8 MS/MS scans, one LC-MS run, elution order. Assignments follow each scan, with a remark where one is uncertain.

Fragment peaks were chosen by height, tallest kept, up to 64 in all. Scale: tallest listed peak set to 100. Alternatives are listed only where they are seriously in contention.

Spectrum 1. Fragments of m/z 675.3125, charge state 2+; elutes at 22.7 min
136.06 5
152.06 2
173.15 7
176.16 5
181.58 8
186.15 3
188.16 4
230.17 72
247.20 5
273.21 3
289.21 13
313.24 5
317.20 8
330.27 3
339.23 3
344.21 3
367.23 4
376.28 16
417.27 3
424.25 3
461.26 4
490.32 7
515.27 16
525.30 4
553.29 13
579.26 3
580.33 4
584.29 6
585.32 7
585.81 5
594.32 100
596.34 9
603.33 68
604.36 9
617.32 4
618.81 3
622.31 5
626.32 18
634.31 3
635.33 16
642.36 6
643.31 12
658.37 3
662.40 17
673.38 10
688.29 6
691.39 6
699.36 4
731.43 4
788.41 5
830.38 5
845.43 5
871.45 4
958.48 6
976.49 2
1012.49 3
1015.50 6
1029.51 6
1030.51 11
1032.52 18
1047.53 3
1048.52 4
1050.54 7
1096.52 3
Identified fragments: 230.17 tag ion; 626.32 precursor-H3PO4(2+); 376.28 y1; 515.27 b3-CH4SO; 289.21 a1; 643.31 precursor-CH4SO(2+); 673.38 y4-H3PO4; 604.36 y3; 317.20 b1; 490.32 y2; 788.41 y5-H3PO4; 579.26 b3
Sequence: (tmt)-SM(ox)DS(ph)NNK(tmt), 90%

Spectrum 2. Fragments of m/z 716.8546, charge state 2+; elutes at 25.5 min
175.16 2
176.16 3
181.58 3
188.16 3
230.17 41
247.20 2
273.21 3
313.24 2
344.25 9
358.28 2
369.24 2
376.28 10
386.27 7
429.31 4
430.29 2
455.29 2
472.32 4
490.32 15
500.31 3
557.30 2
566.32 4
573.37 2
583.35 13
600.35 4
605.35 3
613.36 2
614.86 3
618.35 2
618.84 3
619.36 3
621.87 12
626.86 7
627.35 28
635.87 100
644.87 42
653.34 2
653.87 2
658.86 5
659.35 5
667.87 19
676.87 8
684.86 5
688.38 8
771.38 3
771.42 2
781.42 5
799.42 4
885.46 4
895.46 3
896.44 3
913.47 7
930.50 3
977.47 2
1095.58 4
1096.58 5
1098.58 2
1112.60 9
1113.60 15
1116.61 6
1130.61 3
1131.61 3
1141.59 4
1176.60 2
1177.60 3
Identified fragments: 230.17 tag ion; 667.87 precursor-H3PO4(2+); 583.35 b3-CH4SO; 376.28 y1; 688.38 y4-H3PO4; 386.27 b1; 684.86 precursor-CH4SO(2+); 472.32 a2; 619.36 y3; 500.31 b2; 358.28 a1
Sequence: (tmt)-RNM(ox)S(ph)NEK(tmt), 80% / (tmt)-RNM(ox)S(ph)ENK(tmt), 10%
These differ by one swap of neighbours.

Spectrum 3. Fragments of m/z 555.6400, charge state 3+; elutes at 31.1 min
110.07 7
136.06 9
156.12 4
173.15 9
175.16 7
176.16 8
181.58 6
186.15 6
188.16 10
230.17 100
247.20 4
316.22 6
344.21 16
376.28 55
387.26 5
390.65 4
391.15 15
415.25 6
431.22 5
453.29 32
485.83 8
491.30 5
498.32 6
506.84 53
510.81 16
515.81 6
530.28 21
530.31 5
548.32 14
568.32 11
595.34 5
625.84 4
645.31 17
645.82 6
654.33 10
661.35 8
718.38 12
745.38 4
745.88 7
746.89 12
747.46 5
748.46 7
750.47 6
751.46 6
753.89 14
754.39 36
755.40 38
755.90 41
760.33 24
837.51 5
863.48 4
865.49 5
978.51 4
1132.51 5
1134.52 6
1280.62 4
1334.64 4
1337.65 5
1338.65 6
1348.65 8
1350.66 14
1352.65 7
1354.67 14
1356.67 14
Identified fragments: 230.17 tag ion; 376.28 y1; 453.29 y4(2+); 760.33 b5; 530.28 b3; 645.31 b4; 344.21 b1; 510.81 y5(2+); 548.32 y3; 568.32 y6(2+); 661.35 y8(2+); 415.25 b2; 316.22 a1; 387.26 a2; 530.31 y3-H2O; 491.30 y2; 625.84 y7(2+)
Sequence: (tmt)-NADDDK(tmt)GDK(tmt), 99%

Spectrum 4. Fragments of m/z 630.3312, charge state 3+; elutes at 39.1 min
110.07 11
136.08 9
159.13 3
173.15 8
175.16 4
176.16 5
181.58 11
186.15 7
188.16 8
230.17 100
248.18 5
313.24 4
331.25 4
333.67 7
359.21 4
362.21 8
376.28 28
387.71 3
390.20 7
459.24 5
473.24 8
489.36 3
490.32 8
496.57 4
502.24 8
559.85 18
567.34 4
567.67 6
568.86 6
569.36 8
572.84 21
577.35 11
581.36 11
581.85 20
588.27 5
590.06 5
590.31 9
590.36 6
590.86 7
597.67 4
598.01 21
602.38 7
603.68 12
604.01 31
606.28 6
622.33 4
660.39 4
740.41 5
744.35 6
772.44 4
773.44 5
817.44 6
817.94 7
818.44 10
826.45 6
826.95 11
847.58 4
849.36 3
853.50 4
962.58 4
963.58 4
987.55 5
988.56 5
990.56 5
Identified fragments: 230.17 tag ion; 376.28 y1; 473.24 b2-H3PO4; 362.21 a1; 390.20 b1; 602.38 y6(2+); 588.27 b3-H3PO4; 597.67 precursor-H3PO4(3+); 847.58 y3
Sequence: (tmt)-C(cam)T(ph)DENINK(tmt)K(tmt), 90%

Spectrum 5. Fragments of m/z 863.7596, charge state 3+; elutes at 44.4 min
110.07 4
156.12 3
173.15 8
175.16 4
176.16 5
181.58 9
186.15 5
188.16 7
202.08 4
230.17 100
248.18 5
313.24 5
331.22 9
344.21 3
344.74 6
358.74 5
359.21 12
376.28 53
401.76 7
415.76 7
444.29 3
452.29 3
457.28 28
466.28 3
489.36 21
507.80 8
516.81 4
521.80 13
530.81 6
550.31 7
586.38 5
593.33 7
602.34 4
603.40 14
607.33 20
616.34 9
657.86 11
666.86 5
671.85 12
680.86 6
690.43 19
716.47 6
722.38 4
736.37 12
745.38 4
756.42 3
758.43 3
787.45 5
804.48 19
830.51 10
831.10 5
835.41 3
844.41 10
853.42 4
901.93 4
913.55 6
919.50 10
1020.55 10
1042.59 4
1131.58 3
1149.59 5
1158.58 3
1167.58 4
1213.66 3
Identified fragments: 230.17 tag ion; 376.28 y1; 457.28 b4-H3PO4(2+); 489.36 y2; 607.33 b7-H3PO4(2+); 804.48 y5; 690.43 y4; 603.40 y3; 521.80 b5-H3PO4(2+); 359.21 b1; 736.37 b9-H3PO4(2+); 671.85 b8-H3PO4(2+); 919.50 y6; 844.41 b11-H3PO4(2+); 830.51 b3; 1020.55 y7; 331.22 a1; 415.76 b3(2+); 550.31 b6-H3PO4(2+); 716.47 b2; 913.55 b4-H3PO4; 831.10 precursor-H3PO4(3+); 1149.59 y8; 787.45 y5-NH3; 358.74 b2(2+); 586.38 y3-NH3; 202.08 int(NS); 1042.59 b5-H3PO4; 1213.66 b7-H3PO4; 1131.58 y8-H2O
Sequence: (tmt)-EK(tmt)NT(ph)EGNEETDNSNLK(tmt), 99%

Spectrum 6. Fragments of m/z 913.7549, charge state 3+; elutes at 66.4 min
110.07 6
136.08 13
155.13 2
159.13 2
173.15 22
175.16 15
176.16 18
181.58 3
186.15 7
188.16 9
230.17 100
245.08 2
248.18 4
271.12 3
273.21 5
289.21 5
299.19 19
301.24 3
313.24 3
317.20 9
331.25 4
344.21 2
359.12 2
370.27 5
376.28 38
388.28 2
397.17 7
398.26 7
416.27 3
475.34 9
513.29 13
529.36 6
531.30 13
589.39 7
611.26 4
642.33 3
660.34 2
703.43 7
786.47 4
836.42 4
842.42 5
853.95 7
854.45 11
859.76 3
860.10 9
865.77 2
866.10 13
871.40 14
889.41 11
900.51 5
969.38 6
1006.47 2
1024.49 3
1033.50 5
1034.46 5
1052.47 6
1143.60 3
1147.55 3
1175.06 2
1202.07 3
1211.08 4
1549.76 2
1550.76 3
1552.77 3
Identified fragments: 230.17 tag ion; 376.28 y1; 871.40 b6-H3PO4; 136.08 imm(Y); 513.29 b3-H3PO4; 475.34 y2; 398.26 b2-H3PO4; 703.43 y4; 589.39 y3; 397.17 b1; 969.38 b6; 1034.46 b7-H3PO4; 611.26 b3; 642.33 b4-H3PO4; 1147.55 b8-H3PO4; 359.12 int(DEN)
Sequence: (tmt)-S(ph)VDENDYIM(ox)RNENMNNVK(tmt), 99%

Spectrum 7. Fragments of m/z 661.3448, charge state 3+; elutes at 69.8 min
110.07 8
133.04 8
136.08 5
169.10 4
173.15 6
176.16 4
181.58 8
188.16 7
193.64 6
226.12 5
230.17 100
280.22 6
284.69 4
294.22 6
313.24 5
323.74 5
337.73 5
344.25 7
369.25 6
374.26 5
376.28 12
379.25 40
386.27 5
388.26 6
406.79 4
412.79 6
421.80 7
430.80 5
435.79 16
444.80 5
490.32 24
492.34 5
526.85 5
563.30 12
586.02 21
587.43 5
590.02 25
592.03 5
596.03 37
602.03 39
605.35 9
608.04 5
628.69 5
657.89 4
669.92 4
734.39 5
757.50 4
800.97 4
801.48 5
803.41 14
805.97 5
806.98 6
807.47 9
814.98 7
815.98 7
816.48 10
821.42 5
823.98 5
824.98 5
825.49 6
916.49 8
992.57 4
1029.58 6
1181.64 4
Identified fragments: 230.17 tag ion; 379.25 b3-H3PO4(2+); 490.32 y2; 435.79 b4-H3PO4(2+); 803.41 y5-H3PO4; 376.28 y1; 605.35 y3; 916.49 y6-H3PO4; 1029.58 y7-H3PO4; 294.22 b1(2+); 734.39 y4; 337.73 b2(2+); 628.69 precursor-H3PO4(3+); 587.43 b1; 492.34 b5-H3PO4(2+); 757.50 b3-H3PO4
Sequence: (tmt)-K(tmt)ST(ph)LLS(ph)EDNK(tmt), 95%

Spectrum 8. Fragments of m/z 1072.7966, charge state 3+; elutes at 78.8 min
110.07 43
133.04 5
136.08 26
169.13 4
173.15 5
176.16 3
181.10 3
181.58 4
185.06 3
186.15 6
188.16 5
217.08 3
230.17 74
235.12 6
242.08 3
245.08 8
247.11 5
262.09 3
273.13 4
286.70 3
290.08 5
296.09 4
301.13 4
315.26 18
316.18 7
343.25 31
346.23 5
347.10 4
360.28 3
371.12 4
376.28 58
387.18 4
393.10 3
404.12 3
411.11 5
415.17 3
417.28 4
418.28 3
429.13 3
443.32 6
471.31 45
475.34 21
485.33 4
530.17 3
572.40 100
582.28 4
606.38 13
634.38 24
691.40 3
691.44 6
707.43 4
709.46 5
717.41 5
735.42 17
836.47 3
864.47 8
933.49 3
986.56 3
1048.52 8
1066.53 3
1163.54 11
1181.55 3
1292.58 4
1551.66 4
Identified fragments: 572.40 y3; 230.17 tag ion; 376.28 y1; 471.31 b2; 110.07 imm(H); 343.25 b1; 136.08 imm(Y); 634.38 b3; 475.34 y2; 315.26 a1; 735.42 b4; 606.38 a3; 1163.54 b8-H3PO4; 1048.52 b7-H3PO4; 864.47 b5; 245.08 int(DE); 443.32 a2; 235.12 int(HP); 691.44 y4-H2O; 709.46 y4; 133.04 imm(C(cam)); 290.08 int(C(cam)E); 717.41 b4-H2O; 347.10 int(C(cam)EG); 707.43 a4; 301.13 int(YH); 1292.58 b9-H3PO4; 273.13 int(YH-CO); 1551.66 b12-H3PO4; 986.56 y7; 404.12 int(C(cam)EGG); 933.49 b6-H3PO4; 836.47 a5; 262.09 int(C(cam)E-CO); 415.17 int(GGYH); 286.70 y3(2+); 217.08 int(DE-CO)
Sequence: (tmt)-LQYTES(ph)DDEGSDEYC(cam)EGGYHPVK(tmt), 45% / (tmt)-LQYTESDDEGS(ph)DEYC(cam)EGGYHPVK(tmt), 30% / (tmt)-LQYTESDDEGSDEY(ph)C(cam)EGGYHPVK(tmt), 25%
These differ only in where the modification sits.

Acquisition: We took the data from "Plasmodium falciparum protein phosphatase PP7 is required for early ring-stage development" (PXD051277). Source organism: Plasmodium falciparum 3D7. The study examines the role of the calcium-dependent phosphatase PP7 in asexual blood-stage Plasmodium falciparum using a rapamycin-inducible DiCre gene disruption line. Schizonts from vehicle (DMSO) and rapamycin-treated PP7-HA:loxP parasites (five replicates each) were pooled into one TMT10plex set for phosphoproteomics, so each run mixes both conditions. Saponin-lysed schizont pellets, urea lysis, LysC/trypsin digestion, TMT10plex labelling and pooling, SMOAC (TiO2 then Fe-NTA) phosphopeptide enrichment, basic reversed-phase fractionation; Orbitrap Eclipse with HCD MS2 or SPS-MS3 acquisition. Conditions of this sample: strain: 3D7 DiCre PP7-HA:loxP; material: schizonts (saponin-lysed parasite pellet); medium: RPMI 1640 with Albumax II in human erythrocytes; extract: SMOAC phosphopeptide enrichment, basic reversed-phase fractionation; tmt channels: vehicle (DMSO) vs rapamycin-induced PP7 disruption, 5 each; fraction: fraction 4. The digestion used trypsin. Acquisition details: instrument Orbitrap Eclipse, fragmentation HCD.